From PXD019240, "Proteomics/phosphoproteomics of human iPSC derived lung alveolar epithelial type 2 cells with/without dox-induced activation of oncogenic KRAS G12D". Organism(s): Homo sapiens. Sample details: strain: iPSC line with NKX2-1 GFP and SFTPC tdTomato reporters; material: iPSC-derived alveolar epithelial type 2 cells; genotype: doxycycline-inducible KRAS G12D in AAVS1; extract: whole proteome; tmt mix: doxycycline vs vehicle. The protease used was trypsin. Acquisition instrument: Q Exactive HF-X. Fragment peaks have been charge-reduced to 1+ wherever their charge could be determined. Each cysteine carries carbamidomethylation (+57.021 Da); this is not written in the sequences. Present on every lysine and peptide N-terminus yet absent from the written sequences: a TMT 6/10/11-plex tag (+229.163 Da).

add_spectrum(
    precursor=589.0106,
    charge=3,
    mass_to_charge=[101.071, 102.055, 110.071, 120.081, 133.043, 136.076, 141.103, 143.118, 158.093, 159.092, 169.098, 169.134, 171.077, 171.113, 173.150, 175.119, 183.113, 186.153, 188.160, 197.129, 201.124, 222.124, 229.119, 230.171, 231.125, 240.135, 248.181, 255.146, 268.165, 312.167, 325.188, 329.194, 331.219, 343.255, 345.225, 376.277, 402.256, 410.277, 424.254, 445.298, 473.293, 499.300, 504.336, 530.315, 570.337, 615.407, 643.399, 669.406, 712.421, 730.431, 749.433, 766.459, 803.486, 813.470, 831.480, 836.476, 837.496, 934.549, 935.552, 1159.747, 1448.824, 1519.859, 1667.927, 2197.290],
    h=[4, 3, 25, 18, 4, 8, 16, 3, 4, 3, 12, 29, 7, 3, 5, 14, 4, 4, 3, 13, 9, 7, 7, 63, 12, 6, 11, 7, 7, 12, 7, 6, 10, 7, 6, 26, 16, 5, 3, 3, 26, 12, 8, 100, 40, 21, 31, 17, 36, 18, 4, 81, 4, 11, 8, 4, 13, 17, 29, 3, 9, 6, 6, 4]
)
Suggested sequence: TAAGISTPAPVAGLGPR
Estimated confidence: confident
Mods: only the fixed ones
Formula: C75[13C]4H134N21[15N]O23
Calculated monoisotopic mass: 1764.0097 Da
Precursor mass error: +0.2 ppm
Stretches of unproven order: G13-L14, G15-P16
Fragment matches: 175.12 (y1) | 329.19 (y3) | 499.30 (y5) | 570.34 (y6) | 669.41 (y7) | 766.46 (y8) | 837.50 (y9) | 934.55 (y10) | 331.22 (b1) | 402.26 (b2) | 473.29 (b3) | 530.32 (b4) | 643.40 (b5) | 730.43 (b6) | 831.48 (b7) | 158.09 (y1-NH3) | 255.15 (y2-NH3) | 312.17 (y3-NH3) | 749.43 (y8-NH3) | 712.42 (b6-H2O) | 813.47 (b7-H2O) | 445.30 (a3) | 615.41 (a5) | 803.49 (a7) | 141.10 (int. PA-CO) | 143.12 (int. GI-CO) | 169.10 (int. PA) | 169.13 (int. PV-CO) | 171.11 (int. GI) | 183.11 (int. IS-H2O) | 197.13 (int. PV) | 201.12 (int. IS) | 268.17 (int. APV) | 325.19 (int. PVAG) | 230.17 (intact tag)